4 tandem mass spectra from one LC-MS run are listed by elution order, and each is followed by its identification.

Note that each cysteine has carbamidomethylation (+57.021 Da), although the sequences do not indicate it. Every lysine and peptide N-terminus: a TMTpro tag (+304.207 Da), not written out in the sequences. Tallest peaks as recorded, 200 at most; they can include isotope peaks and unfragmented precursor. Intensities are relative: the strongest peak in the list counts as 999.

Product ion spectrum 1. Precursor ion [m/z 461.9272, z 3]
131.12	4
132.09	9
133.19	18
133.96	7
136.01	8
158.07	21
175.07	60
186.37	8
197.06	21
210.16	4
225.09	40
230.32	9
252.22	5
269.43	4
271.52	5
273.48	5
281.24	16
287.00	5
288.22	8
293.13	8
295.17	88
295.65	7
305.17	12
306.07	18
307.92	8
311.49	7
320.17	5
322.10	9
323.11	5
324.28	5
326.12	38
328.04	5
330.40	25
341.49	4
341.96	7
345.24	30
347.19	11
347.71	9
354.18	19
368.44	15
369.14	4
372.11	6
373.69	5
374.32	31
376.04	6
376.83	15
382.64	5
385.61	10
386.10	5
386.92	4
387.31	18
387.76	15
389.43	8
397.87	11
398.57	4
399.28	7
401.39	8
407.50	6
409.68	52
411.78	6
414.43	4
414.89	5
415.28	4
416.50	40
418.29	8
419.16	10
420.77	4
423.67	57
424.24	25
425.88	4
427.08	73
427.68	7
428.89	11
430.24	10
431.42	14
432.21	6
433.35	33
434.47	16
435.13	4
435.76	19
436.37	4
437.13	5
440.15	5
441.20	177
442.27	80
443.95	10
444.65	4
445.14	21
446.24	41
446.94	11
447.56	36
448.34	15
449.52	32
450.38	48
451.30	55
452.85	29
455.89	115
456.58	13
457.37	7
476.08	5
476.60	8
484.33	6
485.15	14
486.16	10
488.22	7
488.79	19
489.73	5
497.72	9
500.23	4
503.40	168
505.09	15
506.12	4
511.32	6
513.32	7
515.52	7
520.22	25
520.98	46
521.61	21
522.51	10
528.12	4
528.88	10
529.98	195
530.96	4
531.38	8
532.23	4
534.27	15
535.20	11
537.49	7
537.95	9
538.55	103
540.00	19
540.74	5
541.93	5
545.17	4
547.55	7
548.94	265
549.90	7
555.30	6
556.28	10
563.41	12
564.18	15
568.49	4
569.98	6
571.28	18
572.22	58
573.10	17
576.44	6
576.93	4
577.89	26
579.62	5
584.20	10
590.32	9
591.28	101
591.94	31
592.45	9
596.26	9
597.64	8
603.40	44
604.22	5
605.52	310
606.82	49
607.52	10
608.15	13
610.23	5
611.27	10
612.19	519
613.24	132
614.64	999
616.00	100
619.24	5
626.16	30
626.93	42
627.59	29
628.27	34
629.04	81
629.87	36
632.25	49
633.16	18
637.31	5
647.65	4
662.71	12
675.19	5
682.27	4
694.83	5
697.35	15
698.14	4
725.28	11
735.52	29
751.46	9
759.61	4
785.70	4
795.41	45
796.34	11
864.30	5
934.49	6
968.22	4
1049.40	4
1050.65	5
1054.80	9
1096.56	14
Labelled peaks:
m/z 158.07: y1-NH3
m/z 175.07: y1
m/z 295.17: b2 2+
m/z 345.24: y3
m/z 433.35: b1
m/z 441.20: b4 2+
m/z 455.89: precursor-H2O 3+
m/z 503.40: y5
m/z 520.22: b6 2+
m/z 548.94: b7 2+
m/z 572.22: b2-NH3
m/z 573.10: b2-NH3 isotope
m/z 605.52: b8 2+
m/z 632.25: y6
m/z 633.16: y6 isotope
m/z 795.41: y7
m/z 796.34: y7 isotope
Sequences that fit:
1) QRYESAGLR: near certain, 99%
Monoisotopic mass: 1382.7591 Da; Species: Mus musculus

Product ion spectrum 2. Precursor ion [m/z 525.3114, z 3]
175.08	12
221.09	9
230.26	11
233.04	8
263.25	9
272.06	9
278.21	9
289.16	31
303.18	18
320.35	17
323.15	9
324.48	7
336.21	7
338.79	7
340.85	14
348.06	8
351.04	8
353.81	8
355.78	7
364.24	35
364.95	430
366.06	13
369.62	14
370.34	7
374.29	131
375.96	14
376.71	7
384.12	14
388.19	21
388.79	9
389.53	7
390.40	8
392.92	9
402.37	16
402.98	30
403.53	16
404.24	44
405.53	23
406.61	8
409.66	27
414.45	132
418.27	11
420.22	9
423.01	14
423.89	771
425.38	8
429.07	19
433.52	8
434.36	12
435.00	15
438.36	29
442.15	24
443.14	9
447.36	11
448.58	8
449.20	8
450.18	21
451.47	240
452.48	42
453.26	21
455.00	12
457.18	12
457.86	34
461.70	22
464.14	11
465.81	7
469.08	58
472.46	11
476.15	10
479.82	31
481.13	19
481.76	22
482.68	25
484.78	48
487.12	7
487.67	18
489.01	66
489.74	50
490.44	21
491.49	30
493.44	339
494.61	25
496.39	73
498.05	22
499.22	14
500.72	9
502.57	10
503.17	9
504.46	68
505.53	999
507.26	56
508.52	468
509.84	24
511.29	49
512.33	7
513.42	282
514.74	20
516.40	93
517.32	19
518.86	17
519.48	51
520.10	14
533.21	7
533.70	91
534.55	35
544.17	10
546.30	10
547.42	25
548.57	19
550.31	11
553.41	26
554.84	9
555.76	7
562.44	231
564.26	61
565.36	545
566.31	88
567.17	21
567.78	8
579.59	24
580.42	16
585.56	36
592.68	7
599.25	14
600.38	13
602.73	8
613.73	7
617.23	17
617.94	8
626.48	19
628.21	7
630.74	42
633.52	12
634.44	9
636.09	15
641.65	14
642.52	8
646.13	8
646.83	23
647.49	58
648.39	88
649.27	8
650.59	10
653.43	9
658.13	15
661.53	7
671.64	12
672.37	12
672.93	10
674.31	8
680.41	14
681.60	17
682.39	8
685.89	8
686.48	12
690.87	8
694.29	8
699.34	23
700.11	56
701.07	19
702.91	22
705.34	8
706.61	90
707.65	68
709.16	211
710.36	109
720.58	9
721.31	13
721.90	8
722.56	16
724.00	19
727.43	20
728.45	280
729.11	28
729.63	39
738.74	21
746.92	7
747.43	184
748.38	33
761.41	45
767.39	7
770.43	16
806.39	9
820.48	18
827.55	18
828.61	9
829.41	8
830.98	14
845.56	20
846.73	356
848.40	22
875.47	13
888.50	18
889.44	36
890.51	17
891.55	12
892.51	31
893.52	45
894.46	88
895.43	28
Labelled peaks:
m/z 364.95: y4 2+
m/z 374.29: b5 2+
m/z 414.45: y5 2+
m/z 423.89: b6 2+
m/z 451.47: y1
m/z 452.48: y1 isotope
m/z 505.53: b7 2+
m/z 508.52: y2
m/z 533.70: b8 2+ or y8-H2O 2+
m/z 562.44: b9 2+ or y9-H2O 2+
m/z 565.36: y3
m/z 566.31: y3 isotope
m/z 648.39: b4
m/z 649.27: b4 isotope
m/z 728.45: y4
m/z 747.43: b5
m/z 748.38: b5 isotope
Sequences that fit:
1) QGGTVVYGGK: near certain, 99%
Monoisotopic mass: 1572.9121 Da; Species: Mus musculus

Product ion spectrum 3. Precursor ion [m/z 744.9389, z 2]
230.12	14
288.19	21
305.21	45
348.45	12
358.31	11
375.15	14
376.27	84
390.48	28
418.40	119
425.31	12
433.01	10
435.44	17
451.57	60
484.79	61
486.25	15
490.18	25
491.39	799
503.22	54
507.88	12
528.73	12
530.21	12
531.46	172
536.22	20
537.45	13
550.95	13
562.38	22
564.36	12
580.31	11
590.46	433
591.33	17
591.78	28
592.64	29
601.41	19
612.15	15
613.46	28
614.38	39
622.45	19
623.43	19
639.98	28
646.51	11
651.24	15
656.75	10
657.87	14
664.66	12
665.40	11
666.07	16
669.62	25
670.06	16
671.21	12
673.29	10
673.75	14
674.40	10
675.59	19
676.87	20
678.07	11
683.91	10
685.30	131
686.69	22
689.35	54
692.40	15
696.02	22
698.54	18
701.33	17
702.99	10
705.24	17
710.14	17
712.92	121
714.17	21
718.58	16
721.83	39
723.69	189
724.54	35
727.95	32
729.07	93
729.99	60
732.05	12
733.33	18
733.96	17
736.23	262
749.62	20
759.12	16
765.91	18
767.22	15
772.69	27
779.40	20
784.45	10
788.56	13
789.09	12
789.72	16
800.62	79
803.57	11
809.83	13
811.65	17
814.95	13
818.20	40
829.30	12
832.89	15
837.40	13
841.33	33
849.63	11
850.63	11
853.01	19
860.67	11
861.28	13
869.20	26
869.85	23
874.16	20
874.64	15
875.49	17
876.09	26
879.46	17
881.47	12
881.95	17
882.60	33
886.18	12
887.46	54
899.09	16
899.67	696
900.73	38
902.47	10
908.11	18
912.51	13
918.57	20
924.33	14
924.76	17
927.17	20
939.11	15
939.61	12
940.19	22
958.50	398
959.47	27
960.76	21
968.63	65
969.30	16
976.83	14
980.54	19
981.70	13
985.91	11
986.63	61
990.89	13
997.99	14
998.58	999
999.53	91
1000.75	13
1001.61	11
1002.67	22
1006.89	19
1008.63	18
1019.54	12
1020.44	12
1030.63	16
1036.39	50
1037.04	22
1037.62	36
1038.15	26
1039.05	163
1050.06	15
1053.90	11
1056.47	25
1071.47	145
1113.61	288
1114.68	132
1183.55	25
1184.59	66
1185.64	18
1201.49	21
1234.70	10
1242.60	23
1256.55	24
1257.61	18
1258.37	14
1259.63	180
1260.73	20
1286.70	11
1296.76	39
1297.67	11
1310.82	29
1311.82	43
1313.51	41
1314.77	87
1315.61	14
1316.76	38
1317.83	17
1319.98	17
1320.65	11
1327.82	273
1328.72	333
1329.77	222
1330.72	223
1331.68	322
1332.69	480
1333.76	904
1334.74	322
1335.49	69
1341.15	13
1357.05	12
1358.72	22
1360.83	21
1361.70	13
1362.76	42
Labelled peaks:
m/z 288.19: y2
m/z 376.27: b1
m/z 491.39: b2
m/z 503.22: y4
m/z 562.38: a3
m/z 590.46: b3
m/z 591.33: b3 isotope
m/z 689.35: y6
m/z 736.23: precursor-H2O 2+
m/z 800.62: b5
m/z 882.60: y8-NH3
m/z 887.46: b6
m/z 899.67: y8
m/z 900.73: y8 isotope
m/z 968.63: b7-H2O
m/z 986.63: b7
m/z 998.58: y9
m/z 999.53: y9 isotope
m/z 1113.61: y10
m/z 1296.76: b10-H2O
m/z 1297.67: b10-H2O isotope
m/z 1314.77: b10
m/z 1315.61: b10 isotope
Sequences that fit:
1) ADVPLSVQSLR: near certain, 99%
Monoisotopic mass: 1487.8632 Da; Species: Mus musculus

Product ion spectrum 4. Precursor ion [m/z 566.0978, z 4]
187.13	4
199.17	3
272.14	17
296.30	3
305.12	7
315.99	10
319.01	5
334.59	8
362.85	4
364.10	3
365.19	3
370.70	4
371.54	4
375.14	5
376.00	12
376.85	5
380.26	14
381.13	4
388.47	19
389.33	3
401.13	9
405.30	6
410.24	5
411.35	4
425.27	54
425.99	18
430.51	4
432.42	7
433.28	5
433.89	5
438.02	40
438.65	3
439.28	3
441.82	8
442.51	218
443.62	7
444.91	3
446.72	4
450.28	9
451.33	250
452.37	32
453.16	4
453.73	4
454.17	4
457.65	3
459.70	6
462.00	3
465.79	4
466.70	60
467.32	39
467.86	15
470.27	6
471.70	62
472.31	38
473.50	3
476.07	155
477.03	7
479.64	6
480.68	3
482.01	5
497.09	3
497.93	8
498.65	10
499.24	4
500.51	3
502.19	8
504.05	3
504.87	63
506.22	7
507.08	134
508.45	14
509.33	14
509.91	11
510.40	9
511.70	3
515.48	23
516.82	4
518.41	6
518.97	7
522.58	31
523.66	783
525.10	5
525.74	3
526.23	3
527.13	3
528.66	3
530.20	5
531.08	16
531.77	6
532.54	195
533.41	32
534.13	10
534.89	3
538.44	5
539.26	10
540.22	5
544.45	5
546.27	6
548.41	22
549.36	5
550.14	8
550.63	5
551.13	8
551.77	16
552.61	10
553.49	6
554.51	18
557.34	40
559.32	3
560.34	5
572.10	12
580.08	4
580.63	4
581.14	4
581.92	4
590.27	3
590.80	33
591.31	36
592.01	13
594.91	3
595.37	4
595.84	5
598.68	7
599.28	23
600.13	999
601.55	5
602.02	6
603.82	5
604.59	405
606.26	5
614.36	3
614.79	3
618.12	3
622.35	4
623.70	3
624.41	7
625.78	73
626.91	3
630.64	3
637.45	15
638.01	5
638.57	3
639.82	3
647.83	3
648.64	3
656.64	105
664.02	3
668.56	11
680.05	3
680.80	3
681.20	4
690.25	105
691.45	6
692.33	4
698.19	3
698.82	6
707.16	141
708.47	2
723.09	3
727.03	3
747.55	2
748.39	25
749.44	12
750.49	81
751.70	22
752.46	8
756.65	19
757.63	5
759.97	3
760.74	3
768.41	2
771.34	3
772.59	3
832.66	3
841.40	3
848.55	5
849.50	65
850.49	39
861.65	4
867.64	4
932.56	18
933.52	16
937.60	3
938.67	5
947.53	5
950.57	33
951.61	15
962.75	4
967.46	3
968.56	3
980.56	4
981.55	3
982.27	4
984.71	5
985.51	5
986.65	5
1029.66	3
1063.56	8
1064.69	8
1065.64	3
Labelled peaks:
m/z 438.02: y6 3+
m/z 442.51: y2 2+
m/z 451.33: y1
m/z 452.37: y1 isotope
m/z 471.70: y7 3+
m/z 476.07: b6 2+
m/z 504.87: y8 3+
m/z 507.08: y3 2+
m/z 523.66: b7-H2O 2+
m/z 532.54: b7 2+
m/z 600.13: y5 2+
m/z 604.59: y11-H2O 3+ or b11 3+
m/z 656.64: y6 2+
m/z 690.25: b10 2+
m/z 707.16: y7 2+
m/z 750.49: b4
m/z 849.50: b5
m/z 850.49: b5 isotope
m/z 950.57: b6
m/z 951.61: b6 isotope
Sequences that fit:
1) QFGIVTIGEEKK: near certain, 99%
Monoisotopic mass: 2260.3613 Da; Species: Mus musculus

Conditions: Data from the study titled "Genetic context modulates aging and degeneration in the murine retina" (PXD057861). Organism: Mus musculus. Experimental condition: material: retina; mixed conditions: nine mouse strains at 4, 12 and 18 months, both sexes, plus pooled carrier channel. The digestion used trypsin. Run on Orbitrap Eclipse, fragmented with CID. Low-resolution MS/MS; allow 0.5 m/z on fragment masses.